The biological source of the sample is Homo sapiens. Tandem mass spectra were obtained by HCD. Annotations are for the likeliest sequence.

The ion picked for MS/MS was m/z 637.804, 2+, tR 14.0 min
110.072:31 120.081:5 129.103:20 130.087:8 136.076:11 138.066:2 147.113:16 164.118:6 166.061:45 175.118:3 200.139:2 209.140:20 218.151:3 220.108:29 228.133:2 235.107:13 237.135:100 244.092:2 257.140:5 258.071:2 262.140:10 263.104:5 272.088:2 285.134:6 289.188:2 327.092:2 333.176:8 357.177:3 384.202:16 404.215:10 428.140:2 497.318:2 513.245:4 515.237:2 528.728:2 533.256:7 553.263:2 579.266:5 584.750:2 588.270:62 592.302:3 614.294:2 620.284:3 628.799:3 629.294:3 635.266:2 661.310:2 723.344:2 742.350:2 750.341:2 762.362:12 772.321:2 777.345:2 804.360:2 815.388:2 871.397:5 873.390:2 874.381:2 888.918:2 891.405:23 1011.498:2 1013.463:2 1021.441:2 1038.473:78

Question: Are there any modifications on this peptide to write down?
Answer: Negative.

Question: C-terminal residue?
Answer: That is lysine (K).

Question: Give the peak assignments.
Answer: 147.113 = y1; 262.140 = y2; 333.176 = y3; 404.215 = y4; 533.256 = y5; 661.310 = y6; 762.362 = y7; 891.405 = y8; 1038.473 = y9; 588.270 = y10++; 237.135 = b2; 384.202 = b3; 513.245 = b4; 614.294 = b5; 742.350 = b6; 871.397 = b7; 1013.463 = b9; 129.103 = y1-H2O; 130.087 = y1-NH3; 873.390 = y8-H2O; 874.381 = y8-NH3; 1021.441 = y9-NH3; 579.266 = y10-H2O++; 209.140 = a2; 628.799 = prec-H2O++; 629.294 = prec-NH3++; 257.140 = HF-CO internal; 285.134 = HF internal; 110.072 = imm H; 120.081 = imm F

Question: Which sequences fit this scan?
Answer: VHFETQEAADK (confident, 99%)

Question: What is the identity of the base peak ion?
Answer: The peak at m/z 237.135 is b2: the first 2 residues (VH), charge 1+.

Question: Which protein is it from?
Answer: Polyadenylate-binding protein 4 (PABPC4, Q13310), residues 143 to 153.

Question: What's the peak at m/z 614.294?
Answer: The m/z 614.294 peak is b5, meaning the first 5 residues (VHFET), charge 1+.

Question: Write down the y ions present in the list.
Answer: y1, y2, y3, y4, y5, y6, y7, y8, y9 and y10.